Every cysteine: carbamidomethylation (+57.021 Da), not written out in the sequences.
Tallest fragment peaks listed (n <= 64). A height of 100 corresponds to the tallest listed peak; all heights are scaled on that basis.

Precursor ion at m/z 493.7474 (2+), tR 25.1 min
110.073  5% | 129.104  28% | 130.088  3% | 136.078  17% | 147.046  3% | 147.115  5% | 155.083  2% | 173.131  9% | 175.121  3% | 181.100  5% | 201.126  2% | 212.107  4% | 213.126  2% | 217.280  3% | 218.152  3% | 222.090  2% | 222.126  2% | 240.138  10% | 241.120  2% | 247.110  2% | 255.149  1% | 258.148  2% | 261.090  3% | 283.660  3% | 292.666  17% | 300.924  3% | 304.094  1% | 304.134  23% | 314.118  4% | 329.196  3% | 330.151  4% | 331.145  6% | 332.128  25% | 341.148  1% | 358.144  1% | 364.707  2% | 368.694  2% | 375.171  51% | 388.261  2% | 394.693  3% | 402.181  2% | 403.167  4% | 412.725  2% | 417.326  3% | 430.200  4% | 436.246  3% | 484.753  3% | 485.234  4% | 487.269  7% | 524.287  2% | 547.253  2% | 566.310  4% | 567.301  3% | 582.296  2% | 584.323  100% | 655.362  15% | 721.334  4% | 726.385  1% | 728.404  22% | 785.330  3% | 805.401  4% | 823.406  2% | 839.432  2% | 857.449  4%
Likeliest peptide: YN[Ammonia-loss]AAPGTGPR
Posterior probability: 0.75
Not ruled out: another sequence or form (prob. 0.25)
Precursor neutral mass: 985.480 Da
Annotated peaks: [(136.078, "imm. Y"), (155.083, "int PG"), (175.121, "y(1)"), (240.138, "int AAP"), (255.149, "y(2)-NH3"), (261.090, "b(2)"), (283.660, "y(6)-H2O^2+"), (292.666, "y(6)^2+"), (304.134, "a(3)"), (314.118, "b(3)-H2O"), (329.196, "y(3)"), (332.128, "b(3)"), (375.171, "a(4)"), (403.167, "b(4)"), (485.234, "precursor-NH3^2+"), (487.269, "y(5)"), (566.310, "y(6)-H2O"), (567.301, "y(6)-NH3"), (584.323, "y(6)"), (655.362, "y(7)"), (805.401, "y(9)-H2O")]

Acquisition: Recorded for this sample: material: bacterial cells; medium: meat simulation medium; time: exponential growth phase. Protease used: trypsin. Run on Q Exactive HF-X, fragmented with HCD.